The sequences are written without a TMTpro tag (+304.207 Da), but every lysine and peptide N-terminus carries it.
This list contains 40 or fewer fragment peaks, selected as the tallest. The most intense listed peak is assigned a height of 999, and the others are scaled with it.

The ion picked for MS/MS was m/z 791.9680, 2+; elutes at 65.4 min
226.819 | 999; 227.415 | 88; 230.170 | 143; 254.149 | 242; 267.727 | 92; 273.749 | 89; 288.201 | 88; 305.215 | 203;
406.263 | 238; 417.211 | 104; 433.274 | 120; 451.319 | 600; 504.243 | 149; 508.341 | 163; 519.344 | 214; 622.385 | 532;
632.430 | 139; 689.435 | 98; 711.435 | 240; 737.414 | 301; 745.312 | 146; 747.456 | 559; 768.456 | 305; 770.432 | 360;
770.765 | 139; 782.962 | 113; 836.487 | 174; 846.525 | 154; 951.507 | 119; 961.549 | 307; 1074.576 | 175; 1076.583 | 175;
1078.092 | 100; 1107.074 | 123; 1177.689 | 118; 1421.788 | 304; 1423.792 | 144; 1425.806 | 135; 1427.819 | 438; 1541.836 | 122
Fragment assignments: [(451.32, "y1"), (747.46, "b4"), (622.39, "y3"), (961.55, "b6"), (737.41, "y4"), (406.26, "b1"), (519.34, "b2"), (305.22, "intact tag"), (836.49, "y5"), (846.53, "b5"), (632.43, "b3"), (951.51, "y6"), (1177.69, "y8"), (782.96, "precursor-H2O 2+")]
Best candidate: TLLDVN(deam)GNK
Conf.: confident
Elemental formula: C57[13C]14H121N13[15N]4O22
Share of listed intensity explained: 42%
Source protein: D-Ala-D-Ala carboxypeptidase 3 (S13) family (dacB, Q6MIC0)
Protein's organism: Bdellovibrio bacteriovorus
Residues whose order the peaks leave open: G7-N8

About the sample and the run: Digest: trypsin. Which instrument? Orbitrap Fusion Lumos.